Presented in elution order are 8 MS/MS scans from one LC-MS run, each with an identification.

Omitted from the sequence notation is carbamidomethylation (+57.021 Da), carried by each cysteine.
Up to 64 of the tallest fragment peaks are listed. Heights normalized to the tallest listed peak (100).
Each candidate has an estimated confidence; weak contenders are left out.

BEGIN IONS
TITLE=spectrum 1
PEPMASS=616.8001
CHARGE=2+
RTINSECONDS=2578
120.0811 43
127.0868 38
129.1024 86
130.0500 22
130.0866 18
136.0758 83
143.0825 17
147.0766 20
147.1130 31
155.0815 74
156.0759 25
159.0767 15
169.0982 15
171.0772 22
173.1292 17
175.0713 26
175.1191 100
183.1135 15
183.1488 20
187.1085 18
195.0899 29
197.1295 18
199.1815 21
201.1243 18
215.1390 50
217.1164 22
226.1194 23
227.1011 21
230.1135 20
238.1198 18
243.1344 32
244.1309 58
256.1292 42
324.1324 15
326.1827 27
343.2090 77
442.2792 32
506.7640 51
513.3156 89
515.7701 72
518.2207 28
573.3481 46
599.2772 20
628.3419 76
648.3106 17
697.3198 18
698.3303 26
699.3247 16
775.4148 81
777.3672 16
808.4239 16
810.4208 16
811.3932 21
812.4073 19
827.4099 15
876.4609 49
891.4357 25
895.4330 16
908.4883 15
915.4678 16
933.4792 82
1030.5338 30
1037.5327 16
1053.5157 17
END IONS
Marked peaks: 175.12 [y1], 343.21 [y3], 442.28 [y4], 513.32 [y5], 628.34 [y6], 775.41 [y7], 876.46 [y8], 933.48 [y9], 1030.53 [y10], 515.77 [y10++], 326.18 [y3-NH3], 915.47 [y9-H2O], 506.76 [y10-H2O++], 175.07 [a2], 238.12 [int PGT-H2O], 256.13 [int PGT], 120.08 [immonium F]
Sequence: DSPGTFDAVPAR
Conf.: 0.99

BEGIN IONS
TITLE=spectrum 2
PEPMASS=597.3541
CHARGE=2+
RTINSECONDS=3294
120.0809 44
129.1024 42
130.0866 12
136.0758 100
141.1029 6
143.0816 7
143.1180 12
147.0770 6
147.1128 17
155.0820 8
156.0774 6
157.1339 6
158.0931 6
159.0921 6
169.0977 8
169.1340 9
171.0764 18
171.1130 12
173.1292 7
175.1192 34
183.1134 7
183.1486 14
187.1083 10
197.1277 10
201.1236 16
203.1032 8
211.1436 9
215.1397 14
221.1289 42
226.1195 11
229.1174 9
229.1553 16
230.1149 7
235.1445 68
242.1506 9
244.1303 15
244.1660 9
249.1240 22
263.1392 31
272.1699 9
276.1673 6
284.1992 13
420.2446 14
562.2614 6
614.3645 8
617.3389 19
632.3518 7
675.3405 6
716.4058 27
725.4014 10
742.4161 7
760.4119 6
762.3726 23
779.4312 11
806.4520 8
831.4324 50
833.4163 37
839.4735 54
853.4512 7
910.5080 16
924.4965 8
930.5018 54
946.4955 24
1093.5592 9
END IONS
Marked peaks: 175.12 [y1], 272.17 [y2], 614.36 [y5], 742.42 [y6], 839.47 [y7], 420.24 [y7++], 910.51 [y8], 171.11 [b2], 284.20 [b3], 158.09 [y1-NH3], 725.40 [y6-NH3], 143.12 [a2]
Sequence: LGIAPQQLTPR
Conf.: 0.99
Further peaks fit a co-eluting peptide: VYVDVNNLTR, charge 2, m/z 596.82; its peaks: 263.14 [b2], 276.17 [y2], 617.34 [y5], 716.41 [y6], 831.43 [y7], 930.50 [y8], 1093.56 [y9]

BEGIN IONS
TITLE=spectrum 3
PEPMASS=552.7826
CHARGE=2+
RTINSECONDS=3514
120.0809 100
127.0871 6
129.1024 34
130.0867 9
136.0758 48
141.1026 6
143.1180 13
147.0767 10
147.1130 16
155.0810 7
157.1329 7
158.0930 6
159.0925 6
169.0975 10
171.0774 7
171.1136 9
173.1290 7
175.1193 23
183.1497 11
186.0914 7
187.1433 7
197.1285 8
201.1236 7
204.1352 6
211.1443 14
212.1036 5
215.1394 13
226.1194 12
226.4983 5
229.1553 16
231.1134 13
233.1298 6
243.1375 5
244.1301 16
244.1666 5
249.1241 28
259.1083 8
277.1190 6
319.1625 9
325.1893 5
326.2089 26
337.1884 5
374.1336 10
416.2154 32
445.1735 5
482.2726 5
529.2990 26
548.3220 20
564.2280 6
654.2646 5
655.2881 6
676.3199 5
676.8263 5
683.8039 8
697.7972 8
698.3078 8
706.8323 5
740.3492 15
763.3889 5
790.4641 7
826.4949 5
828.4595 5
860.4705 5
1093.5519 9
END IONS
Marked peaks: 147.11 [y1], 319.16 [y3], 416.22 [y4], 529.30 [y5], 277.12 [b2], 129.10 [y1-H2O], 130.09 [y1-NH3], 244.13 [y2-H2O], 259.11 [b2-H2O], 374.13 [b3-H2O], 445.17 [b4-H2O], 249.12 [a2], 120.08 [immonium F]
Sequence: EFDAILPGDK
Conf.: 0.99

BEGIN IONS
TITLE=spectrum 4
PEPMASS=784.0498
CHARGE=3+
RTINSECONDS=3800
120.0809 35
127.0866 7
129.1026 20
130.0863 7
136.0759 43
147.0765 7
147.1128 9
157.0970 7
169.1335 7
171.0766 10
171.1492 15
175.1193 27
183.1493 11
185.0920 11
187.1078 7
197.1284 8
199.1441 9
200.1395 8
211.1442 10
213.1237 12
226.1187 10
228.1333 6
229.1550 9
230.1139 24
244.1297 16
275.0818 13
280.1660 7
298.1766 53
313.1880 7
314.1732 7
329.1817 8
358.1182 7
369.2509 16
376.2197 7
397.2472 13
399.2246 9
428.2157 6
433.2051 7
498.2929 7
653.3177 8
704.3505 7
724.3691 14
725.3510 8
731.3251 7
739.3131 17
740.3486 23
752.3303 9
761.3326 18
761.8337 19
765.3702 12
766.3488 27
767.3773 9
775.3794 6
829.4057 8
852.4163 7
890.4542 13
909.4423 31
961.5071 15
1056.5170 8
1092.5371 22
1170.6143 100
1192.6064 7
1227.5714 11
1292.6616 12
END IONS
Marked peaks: 147.11 [y1], 376.22 [y4], 653.32 [y6], 724.37 [y7], 852.42 [y8], 909.44 [y9], 1056.52 [y10], 1227.57 [y12], 199.14 [b2], 313.19 [b3], 129.10 [y1-H2O], 130.09 [y1-NH3], 200.14 [y2-H2O], 829.41 [b9-H2O], 171.15 [a2], 230.11 [int SAA], 120.08 [immonium F], 136.08 [immonium Y]
Sequence: VVNTTSTSGIYGNFGQANYSAAK
Conf.: 0.90

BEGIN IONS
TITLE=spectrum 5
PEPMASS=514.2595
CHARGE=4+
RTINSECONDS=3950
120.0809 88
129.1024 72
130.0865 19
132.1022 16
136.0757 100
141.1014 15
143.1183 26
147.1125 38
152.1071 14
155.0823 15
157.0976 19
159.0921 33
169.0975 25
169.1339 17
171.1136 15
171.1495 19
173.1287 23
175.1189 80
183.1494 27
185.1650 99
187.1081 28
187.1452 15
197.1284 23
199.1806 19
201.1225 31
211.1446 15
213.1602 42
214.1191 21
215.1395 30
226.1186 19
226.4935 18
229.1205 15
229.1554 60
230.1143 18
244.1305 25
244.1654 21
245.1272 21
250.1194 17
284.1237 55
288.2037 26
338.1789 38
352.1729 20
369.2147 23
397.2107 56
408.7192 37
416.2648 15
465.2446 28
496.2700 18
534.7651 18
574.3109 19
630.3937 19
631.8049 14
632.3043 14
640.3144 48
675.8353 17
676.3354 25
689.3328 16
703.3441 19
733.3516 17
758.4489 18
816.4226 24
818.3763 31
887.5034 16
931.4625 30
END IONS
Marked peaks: 175.12 [y1], 574.31 [y4], 689.33 [y5], 818.38 [y6], 931.46 [y7], 534.77 [y8++], 640.31 [y10++], 675.84 [y11++], 733.35 [y12++], 213.16 [b2], 631.80 [y10-NH3++], 185.17 [a2], 284.12 [int DAP], 136.08 [immonium Y], 632.30 [y10-NH3++ isotope], 676.34 [y11++ isotope]
Sequence: LVVNYDAPNHLEDYVHR
Conf.: 0.99

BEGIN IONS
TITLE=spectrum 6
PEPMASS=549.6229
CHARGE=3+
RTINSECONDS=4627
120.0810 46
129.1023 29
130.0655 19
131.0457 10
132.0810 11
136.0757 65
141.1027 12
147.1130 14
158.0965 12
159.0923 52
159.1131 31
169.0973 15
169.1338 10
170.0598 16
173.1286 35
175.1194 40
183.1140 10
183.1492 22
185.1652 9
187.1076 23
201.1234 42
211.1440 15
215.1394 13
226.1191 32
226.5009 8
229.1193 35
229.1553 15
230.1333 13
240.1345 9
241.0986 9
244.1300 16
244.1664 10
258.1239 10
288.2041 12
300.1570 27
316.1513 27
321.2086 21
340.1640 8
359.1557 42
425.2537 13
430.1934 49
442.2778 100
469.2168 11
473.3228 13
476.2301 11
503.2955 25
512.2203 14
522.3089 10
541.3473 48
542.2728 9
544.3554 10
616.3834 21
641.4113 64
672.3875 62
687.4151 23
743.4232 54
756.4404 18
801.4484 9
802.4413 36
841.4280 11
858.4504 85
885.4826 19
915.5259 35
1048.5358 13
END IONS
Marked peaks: 175.12 [y1], 473.32 [y4], 544.36 [y5], 641.41 [y6], 321.21 [y6++], 756.44 [y7], 885.48 [y8], 1048.54 [y9], 258.12 [b2], 230.13 [a2], 240.13 [int PAA], 300.16 [int ALD], 136.08 [immonium Y], 159.09 [immonium W]
Sequence: WALDLYEDPAAVKR
Conf.: 0.99

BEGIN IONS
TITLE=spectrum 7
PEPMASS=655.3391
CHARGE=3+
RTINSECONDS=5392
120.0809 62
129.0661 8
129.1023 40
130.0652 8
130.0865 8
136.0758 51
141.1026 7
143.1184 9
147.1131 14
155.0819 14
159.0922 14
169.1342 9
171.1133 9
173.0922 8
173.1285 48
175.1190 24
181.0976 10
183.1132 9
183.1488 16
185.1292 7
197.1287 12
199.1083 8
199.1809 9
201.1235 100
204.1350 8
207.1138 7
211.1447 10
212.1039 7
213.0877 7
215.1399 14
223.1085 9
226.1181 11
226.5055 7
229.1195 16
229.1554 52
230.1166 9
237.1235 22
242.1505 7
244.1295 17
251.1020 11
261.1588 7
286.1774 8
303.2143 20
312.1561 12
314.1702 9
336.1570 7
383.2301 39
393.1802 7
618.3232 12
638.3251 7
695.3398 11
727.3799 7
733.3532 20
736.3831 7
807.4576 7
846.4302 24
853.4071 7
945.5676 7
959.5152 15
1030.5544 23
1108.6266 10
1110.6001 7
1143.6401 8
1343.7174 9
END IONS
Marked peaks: 175.12 [y1], 303.21 [y2], 618.32 [y5], 733.35 [y6], 846.43 [y7], 959.52 [y8], 1030.55 [y9], 1143.64 [y10], 1343.72 [y12], 736.38 [y13++], 229.12 [b2], 727.38 [y13-H2O++], 312.16 [b3-H2O], 201.12 [a2], 314.17 [int AEL], 393.18 [int TYQ], 136.08 [immonium Y]
Sequence: DITYQAELALIDAEDKR
Conf.: 0.99

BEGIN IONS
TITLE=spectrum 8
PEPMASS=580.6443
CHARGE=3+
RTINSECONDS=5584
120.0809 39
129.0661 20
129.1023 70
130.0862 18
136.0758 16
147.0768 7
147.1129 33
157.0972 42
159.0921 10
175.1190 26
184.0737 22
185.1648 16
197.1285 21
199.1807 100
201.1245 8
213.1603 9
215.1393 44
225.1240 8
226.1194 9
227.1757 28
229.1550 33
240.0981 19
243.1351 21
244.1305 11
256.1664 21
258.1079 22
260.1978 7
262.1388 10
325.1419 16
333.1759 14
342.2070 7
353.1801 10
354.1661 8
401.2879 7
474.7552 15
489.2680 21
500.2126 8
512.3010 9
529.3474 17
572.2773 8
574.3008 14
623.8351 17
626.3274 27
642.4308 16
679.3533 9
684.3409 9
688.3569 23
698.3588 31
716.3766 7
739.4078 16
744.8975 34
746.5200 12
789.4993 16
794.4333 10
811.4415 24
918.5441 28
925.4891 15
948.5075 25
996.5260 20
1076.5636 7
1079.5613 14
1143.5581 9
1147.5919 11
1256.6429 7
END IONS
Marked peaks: 147.11 [y1], 262.14 [y2], 333.18 [y3], 489.27 [y5], 626.33 [y6], 739.41 [y7], 925.49 [y8], 996.53 [y9], 1143.56 [y10], 572.28 [y10++], 1256.64 [y11], 227.18 [b2], 129.10 [y1-H2O], 130.09 [y1-NH3], 244.13 [y2-H2O], 1079.56 [y10-CH4SO], 684.34 [y12-NH3++], 199.18 [a2], 159.09 [immonium W]
Sequence: LIEQIM[+15.9949]AWLHGVADK
Conf.: 0.99

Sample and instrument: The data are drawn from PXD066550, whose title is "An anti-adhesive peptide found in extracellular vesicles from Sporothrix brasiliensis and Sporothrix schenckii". The biological source of the sample is Sporothrix sp. The digest was prepared with trypsin. The peptide ions were fragmented by HCD; the mass spectrometer was Orbitrap Exploris 480.